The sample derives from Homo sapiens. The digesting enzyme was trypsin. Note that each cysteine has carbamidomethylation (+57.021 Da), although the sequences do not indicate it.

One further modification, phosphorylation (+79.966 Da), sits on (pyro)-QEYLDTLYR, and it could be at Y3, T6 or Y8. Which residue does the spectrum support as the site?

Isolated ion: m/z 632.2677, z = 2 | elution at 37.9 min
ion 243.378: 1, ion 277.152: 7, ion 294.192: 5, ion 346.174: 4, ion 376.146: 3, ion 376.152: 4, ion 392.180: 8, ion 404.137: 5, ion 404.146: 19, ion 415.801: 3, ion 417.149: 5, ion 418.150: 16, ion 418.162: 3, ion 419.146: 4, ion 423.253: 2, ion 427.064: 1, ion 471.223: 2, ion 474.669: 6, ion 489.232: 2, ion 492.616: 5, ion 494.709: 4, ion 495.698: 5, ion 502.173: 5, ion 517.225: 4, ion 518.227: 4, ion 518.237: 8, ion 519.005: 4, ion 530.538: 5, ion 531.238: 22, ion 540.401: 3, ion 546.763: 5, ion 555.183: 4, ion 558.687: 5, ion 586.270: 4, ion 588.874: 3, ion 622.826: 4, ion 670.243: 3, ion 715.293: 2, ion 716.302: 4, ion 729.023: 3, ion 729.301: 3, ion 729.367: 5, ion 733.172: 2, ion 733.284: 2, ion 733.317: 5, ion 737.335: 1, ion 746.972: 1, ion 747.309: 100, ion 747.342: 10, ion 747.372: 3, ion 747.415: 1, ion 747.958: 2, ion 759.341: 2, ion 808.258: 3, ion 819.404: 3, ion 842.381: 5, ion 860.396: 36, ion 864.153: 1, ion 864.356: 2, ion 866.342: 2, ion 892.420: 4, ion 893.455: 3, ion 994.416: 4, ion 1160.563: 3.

The modification resides on Y8; written in full, (pyro)-QEYLDTLY(ph)R. The site that agrees with y2 at 418.150 and y3 at 531.238 is Y8 and not T6. The fragment evidence, y3 at 531.238, y5 at 747.309 and y6 at 860.396, agrees with Y8 but not with Y3.

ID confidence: almost certain
Interpreted peaks: y5 = 747.31; y6 = 860.40; y3 = 531.24; b3 = 404.15; y2 = 418.15; int(YLD) = 392.18; y6-H2O = 842.38; a3 = 376.15; b4 = 517.23; y5-H2O = 729.30; b6-H2O = 715.29; a4 = 489.23